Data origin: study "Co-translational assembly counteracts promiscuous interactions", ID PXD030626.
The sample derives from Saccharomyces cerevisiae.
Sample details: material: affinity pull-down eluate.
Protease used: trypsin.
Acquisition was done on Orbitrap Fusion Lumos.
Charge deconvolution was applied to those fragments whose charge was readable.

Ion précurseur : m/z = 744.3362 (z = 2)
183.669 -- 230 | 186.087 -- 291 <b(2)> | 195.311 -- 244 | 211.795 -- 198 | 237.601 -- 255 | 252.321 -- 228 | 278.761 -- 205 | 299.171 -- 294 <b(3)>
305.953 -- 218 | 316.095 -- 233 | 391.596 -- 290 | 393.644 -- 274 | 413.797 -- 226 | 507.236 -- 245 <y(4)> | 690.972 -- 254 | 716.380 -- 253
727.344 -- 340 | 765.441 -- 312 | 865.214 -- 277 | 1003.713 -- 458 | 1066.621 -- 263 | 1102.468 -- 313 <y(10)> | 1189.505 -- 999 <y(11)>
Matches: {"NALSGENTGHMSNR": 0.90}
Modified residues: none
Chemical formula: C57H94N22O23S
Theoretical neutral mass: 1486.6583 Da
Mass error: -0.3 ppm
Organism: Saccharomyces cerevisiae
Observed mass: 1486.658 Da
Order taken from the database: N1-A2, G5-H10, M11-R14